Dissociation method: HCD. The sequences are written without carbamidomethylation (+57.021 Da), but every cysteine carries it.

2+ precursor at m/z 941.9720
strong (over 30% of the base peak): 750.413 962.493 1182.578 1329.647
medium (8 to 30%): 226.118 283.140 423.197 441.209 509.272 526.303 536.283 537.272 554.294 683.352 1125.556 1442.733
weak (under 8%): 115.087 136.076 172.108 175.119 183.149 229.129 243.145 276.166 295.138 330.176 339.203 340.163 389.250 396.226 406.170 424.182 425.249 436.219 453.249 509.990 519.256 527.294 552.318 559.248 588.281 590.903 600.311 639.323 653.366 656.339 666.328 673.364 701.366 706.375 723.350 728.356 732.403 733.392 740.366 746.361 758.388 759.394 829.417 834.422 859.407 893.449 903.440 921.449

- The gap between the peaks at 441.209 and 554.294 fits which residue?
  A difference of 113.085 is observed; it matches leucine or isoleucine (L/I), residue mass 113.084.

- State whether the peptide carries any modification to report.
  Nope.

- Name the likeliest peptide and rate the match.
    TGGPQLFGYPDPTYLTR, secure

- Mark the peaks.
  * 175.119 = y1 +R
* 276.166 = y2 +T
* 389.250 = y3 +L
* 552.318 = y4 +Y
* 653.366 = y5 +T
* 750.413 = y6 +P
* 962.493 = y8 +PD
* 1125.556 = y9 +Y
* 1182.578 = y10 +G
* 1329.647 = y11 +F
* 1442.733 = y12 +L
* 834.422 = y14^2+ +PQ
* 441.209 = b5
* 554.294 = b6 +L
* 701.366 = b7 +F
* 758.388 = b8 +G
* 921.449 = b9 +Y
* 732.403 = y6-18
* 733.392 = y6-17
* 295.138 = b4-18
* 423.197 = b5-18
* 424.182 = b5-17
* 536.283 = b6-18
* 537.272 = b6-17
* 683.352 = b7-18
* 740.366 = b8-18
* 903.440 = b9-18
* 673.364 = a7
* 893.449 = a9
* 226.118 = internal PQ
* 283.140 = internal GPQ
* 339.203 = internal PQL
* 340.163 = internal GGPQ
* 396.226 = internal GPQL
* 136.076 = Y immonium

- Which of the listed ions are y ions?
  y1, y2, y3, y4, y5, y6, y8, y9, y10, y11, y12 and y14.

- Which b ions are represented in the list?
  b5, b6, b7, b8 and b9.

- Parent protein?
  Probable E3 ubiquitin-protein ligase DTX3 (DTX3, Q8N9I9), residues 318 to 334.